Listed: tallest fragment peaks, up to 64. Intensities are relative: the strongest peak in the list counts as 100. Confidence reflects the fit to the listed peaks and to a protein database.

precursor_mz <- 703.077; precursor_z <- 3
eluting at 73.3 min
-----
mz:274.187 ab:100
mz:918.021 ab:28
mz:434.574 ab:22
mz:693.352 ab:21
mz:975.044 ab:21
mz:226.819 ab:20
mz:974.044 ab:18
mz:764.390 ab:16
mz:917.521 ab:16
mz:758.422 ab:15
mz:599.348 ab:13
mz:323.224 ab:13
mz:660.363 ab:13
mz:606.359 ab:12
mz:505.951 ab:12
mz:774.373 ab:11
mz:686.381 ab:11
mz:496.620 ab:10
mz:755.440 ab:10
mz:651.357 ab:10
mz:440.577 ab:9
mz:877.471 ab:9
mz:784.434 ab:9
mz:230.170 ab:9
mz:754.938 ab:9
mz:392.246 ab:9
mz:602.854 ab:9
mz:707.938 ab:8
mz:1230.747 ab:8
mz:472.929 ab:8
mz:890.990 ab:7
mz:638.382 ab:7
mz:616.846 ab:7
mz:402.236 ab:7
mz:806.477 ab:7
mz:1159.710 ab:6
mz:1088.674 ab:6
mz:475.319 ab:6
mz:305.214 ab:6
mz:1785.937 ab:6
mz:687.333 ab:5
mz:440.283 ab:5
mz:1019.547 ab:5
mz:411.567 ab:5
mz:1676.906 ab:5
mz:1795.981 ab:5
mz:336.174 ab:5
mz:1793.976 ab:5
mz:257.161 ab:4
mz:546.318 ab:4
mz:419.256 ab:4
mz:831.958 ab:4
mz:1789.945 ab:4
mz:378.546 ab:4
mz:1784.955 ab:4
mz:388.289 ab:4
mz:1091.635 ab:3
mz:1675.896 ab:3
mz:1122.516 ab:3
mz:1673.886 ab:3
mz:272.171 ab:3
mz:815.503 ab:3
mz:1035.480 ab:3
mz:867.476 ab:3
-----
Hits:
1. (tmtpro)-SWDALAAGK(tmtpro)PLDVR (confident, 99%)
Formula: C83[13C]14H157N21[15N]4O26
Calculated mass: 2106.2083 Da
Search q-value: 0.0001
Organism: Bdellovibrio bacteriovorus
Precursor neutral mass: 2106.209 Da
Order taken from the database: W2-D3, G8-K9, P10-D12, V13-R14
What each peak is: y2 274.187, y5 599.348, y7 1088.674, y8 1159.710, y9 1230.747, y11++ 707.938, b1 392.246, b3 693.352, b4 764.390, b5 877.471, b7 1019.547, b9++ 754.938, b12++ 917.521, y2-NH3 257.161, tag ion 305.214, b9++ isotope 755.440, b12++ isotope 918.021

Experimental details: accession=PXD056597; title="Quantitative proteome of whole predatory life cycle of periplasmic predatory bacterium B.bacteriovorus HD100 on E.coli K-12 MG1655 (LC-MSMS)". Species: Bdellovibrio bacteriovorus HD100. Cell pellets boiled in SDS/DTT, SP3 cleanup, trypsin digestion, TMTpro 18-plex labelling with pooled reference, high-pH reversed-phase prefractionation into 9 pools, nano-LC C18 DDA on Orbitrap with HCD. Experimental condition: strain: HD100 and K-12 MG1655; material: cell pellet; genotype: wild type; medium: Ca/HEPES buffer. The enzyme used for digestion was trypsin. MS used: Orbitrap Fusion Lumos.